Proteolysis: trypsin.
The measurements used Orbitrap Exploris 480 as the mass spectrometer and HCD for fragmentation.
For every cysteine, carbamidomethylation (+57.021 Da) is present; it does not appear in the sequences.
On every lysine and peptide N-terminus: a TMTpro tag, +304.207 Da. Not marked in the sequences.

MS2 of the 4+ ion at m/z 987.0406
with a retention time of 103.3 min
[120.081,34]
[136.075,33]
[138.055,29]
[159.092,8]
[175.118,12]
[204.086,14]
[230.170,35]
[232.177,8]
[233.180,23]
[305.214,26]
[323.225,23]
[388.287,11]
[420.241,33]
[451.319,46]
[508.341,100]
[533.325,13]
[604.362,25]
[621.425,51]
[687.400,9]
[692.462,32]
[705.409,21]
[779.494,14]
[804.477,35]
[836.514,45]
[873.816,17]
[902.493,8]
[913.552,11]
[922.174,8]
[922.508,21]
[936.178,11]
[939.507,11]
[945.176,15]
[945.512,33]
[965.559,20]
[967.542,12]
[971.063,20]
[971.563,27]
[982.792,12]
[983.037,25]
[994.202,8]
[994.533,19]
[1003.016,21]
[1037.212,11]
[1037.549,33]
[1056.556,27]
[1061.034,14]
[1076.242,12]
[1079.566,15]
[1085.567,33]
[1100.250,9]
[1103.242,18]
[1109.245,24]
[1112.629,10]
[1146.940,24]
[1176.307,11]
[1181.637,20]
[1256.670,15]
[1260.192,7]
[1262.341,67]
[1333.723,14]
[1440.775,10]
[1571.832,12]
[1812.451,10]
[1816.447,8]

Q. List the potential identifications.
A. DLATVYVDVLKDSGRDYVSQFEGSALGK [confident]

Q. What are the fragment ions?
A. 120.081 [F immonium], 136.075 [Y immonium], 305.214 [tag ion], 420.241 [b_1], 451.319 [y_1], 508.341 [y_2], 533.325 [b_2], 604.362 [b_3], 621.425 [y_3], 687.400 [b_4-H2O], 692.462 [y_4], 705.409 [b_4], 779.494 [y_5], 804.477 [b_5], 836.514 [y_6], 902.493 [b_19^3], 913.552 [b_11^2], 922.174 [y_20^3], 922.508 [y_20^3 M+1], 945.176 [b_20^3], 945.512 [b_20^3 M+1], 965.559 [y_7], 967.542 [b_6], 971.063 [b_12^2], 971.563 [b_12^2 M+1], 982.792 [prec-NH3^4], 983.037 [prec-NH3^4 M+1], 994.202 [b_21^3], 994.533 [b_21^3 M+1], 1003.016 [y_16^2], 1037.212 [b_22^3], 1037.549 [b_22^3 M+1], 1112.629 [y_8], 1181.637 [b_8], 1260.192 [b_17^2], 1571.832 [y_12-H2O]

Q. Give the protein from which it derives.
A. Apolipoprotein A-I (APOA1, P02647), residues 37 to 64.